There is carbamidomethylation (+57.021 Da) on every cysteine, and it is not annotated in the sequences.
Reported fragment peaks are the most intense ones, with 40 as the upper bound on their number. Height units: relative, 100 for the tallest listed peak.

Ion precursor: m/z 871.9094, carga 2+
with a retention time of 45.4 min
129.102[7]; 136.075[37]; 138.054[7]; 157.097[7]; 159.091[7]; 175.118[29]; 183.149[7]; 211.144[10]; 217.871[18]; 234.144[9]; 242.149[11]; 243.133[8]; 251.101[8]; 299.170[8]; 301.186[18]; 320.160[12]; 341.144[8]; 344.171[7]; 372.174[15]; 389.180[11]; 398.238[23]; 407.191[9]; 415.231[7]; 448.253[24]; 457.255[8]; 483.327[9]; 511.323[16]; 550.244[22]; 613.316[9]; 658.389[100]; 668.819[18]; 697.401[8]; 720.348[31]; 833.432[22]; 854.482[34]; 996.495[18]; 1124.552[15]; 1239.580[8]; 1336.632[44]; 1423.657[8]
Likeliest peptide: VGYSPDGAYLGISNDSK [99%]
Elemental formula: C76H115N19O28
Calculated mass: 1741.8159 Da
Precursor mass error: -6.7 ppm
Bonds covered: 10 of 16
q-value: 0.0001
Neutral mass: 1741.804 Da
Peptide ends: one end was not made by the enzyme
Order not fixed by the main ion series: V1-G2, G7-A8, G11-I12, S13-D15, S16-K17
Ions assigned:
234.144	y2
550.244	y5
720.348	y7
833.432	y8
996.495	y9
1124.552	y11
1239.580	y12
1336.632	y13
668.819	y13^2+
1423.657	y14
157.097	b2
320.160	b3
407.191	b4
389.180	b4-18
129.102	a2
251.101	int. YS
341.144	int. PDGA
136.075	immonium Y

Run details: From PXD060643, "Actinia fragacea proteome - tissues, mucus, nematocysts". This sample is of Actinia fragacea origin. Conditions of this sample: extract: SDT buffer protein extract, trypsin digest. The protease here was trypsin. Instrument: Q Exactive HF (fragmentation by HCD).